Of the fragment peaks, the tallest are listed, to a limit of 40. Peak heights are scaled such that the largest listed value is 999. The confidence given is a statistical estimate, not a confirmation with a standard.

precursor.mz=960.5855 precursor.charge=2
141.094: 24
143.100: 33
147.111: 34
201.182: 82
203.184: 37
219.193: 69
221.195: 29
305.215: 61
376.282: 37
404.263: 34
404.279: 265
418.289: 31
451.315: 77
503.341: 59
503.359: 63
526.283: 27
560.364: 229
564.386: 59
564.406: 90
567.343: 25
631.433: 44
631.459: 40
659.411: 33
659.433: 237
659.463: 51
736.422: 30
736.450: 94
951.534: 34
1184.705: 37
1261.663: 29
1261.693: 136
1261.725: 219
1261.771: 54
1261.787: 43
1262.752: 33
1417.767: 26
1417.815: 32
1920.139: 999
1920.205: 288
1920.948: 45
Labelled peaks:
m/z 451.32: y1 +K[+304.2054]
m/z 564.41: y2 +L
m/z 736.45: y4 +GD
m/z 1261.73: y9
m/z 1417.82: y11 +GV
m/z 404.28: b1 +[+304.2054]-V
m/z 503.34: b2 +V
m/z 560.36: b3 +G
m/z 659.43: b4 +V
m/z 1184.71: b9
m/z 376.28: a1
m/z 1920.14: parent
m/z 526.28: int. PVTLN[+0.9840]
Candidate: [+304.2054]-VVGVPVTLN[+0.9840]GDLK[+304.2054] - fairly high, 95%
Modifications: an iTRAQ 8-plex tag on the N-terminus, deamidation on N9 and an iTRAQ 8-plex tag on K13 | Theoretical neutral mass: 1919.1553 Da | Share of listed intensity explained: 62% | Backbone bonds with an ion: 7 of 12 | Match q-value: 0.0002 | Protein: Pyrophosphate--fructose 6-phosphate 1-phosphotransferase subunit alpha (PFP-ALPHA, A0A445B0R4) | Residues: 275-287 | Species: Arachis hypogaea | Order not shown by the fragments: P5-N9, G10-D11

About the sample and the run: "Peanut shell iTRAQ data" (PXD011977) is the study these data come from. The biological source of the sample is Arachis hypogaea. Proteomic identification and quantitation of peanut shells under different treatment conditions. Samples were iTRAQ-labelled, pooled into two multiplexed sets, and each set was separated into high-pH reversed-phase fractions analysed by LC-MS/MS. The sample: run type: fraction series; material: shell; extract: high-pH reversed-phase peptide fraction; itraq channels: mixed treatment conditions. The peptides come from proteins digested with trypsin. Instrument for these spectra: TripleTOF 5600.